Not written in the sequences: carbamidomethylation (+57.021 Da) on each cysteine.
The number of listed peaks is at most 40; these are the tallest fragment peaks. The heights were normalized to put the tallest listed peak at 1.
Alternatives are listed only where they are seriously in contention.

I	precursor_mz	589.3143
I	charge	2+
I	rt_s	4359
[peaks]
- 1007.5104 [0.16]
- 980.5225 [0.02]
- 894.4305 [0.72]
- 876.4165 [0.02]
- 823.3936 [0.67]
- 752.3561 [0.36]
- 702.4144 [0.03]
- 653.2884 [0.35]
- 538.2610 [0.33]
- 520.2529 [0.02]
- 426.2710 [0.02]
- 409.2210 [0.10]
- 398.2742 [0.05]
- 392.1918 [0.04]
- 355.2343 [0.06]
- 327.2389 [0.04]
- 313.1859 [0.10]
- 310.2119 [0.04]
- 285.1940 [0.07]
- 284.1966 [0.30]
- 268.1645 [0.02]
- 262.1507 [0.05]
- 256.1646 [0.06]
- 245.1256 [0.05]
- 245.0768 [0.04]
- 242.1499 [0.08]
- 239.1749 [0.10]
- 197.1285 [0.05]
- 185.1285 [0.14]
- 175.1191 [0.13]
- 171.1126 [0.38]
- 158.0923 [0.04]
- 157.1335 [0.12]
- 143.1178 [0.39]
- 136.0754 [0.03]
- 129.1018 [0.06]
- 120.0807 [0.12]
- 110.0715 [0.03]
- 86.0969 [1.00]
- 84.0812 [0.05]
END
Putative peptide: GLLAAVDEFSR
Conf.: 99%
Formula: C52H84N14O17 | Monoisotopic mass: 1176.6139 Da | Mass error: +0.1 ppm | Matched intensity: 90% | Cleavages seen: 9 of 10 | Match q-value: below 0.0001 | Measured neutral mass: 1176.614 Da | Residues the ladder does not order: G1-L2
Interpreted peaks:
mz,ion
86.0969,imm. L/I
894.4305,y8
823.3936,y7
143.1178,a2
171.1126,b2
752.3561,y6
653.2884,y5
538.2610,y4
284.1966,b3
1007.5104,y9
185.1285,internal LA
175.1191,y1
120.0807,imm. F
157.1335,internal LA-CO
409.2210,y3
242.1499,internal AAV
256.1646,internal LAA
355.2343,b4
245.1256,y2-NH3
262.1507,y2
398.2742,a5
327.2389,a4
245.0768,internal DE
158.0923,y1-NH3
392.1918,y3-NH3
426.2710,b5
520.2529,y4-H2O
876.4165,y8-H2O

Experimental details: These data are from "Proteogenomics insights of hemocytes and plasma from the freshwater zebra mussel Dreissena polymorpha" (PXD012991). The sample was obtained from Dreissena polymorpha. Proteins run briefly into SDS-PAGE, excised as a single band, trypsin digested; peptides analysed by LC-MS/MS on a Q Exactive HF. Digestion was done with trypsin.